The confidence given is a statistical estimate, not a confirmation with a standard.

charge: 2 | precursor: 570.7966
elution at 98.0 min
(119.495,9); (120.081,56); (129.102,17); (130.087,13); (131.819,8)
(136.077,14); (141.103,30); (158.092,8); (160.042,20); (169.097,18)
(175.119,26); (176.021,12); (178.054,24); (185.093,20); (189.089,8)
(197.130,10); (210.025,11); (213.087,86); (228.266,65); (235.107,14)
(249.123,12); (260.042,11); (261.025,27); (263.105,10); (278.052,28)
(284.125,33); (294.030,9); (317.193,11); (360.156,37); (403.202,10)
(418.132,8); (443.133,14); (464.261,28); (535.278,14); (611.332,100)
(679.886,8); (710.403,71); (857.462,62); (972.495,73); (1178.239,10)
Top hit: APDFVFFAAR
ID confidence: very strong, 99%
Lower-ranked matches: nothing close
Modified residues: none | Molecular formula: C56H77N13O13 | Calculated mass: 1139.5764 Da
Ions assigned:
  611.332 y5
  213.087 internal-PD
  972.495 y8
  710.403 y6
  857.462 y7
  120.081 Imm-F
  360.156 internal-PDF
  284.125 b3
  141.103 a2
  464.261 y4
  175.119 y1
  185.093 internal-PD-CO
  169.097 b2
  535.278 y9++
  235.107 internal-DF-CO
  317.193 y3
  263.105 internal-DF
  158.092 y1-NH3

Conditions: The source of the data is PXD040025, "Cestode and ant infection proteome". The sample was obtained from Temnothorax nylanderi. Proteolysis was carried out with trypsin. The mass spectrometer used was Q Exactive HF, with HCD as the fragmentation method.